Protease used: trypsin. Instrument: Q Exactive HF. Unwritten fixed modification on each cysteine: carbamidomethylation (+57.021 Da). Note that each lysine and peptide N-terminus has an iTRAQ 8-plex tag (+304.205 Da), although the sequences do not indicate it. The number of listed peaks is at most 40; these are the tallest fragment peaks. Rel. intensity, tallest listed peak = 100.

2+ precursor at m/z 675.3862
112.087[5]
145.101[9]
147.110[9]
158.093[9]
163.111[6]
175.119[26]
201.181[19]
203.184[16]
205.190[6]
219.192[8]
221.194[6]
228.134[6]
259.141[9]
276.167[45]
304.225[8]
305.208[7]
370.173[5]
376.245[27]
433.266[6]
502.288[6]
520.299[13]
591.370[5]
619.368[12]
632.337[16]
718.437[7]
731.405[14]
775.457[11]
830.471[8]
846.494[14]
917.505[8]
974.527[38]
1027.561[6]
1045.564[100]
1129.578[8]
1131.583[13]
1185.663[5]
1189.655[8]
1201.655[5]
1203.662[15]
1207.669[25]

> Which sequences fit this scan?
AGSVVGAVETR
Probability correct: 99%

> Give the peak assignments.
  112.087 imm R-NH3
  158.093 y1-NH3
  175.119 y1
  228.134 int(VGA)
  259.141 y2-NH3
  276.167 y2
  376.245 b1
  433.266 b2
  502.288 b3-H2O
  520.299 b3
  619.368 b4
  632.337 y6
  718.437 b5
  731.405 y7
  775.457 b6
  830.471 y8
  846.494 b7
  917.505 y9
  974.527 y10

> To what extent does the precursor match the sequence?
The deviation from the calculated m/z of 675.3881 is -2.9 ppm.

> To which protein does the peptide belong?
Paralemmin-1 (PALM, A0A8C2S6K1), residues 368 to 378.

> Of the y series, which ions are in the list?
y1, y2, y6, y7, y8, y9 and y10.

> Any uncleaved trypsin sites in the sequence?
Zero missed sites.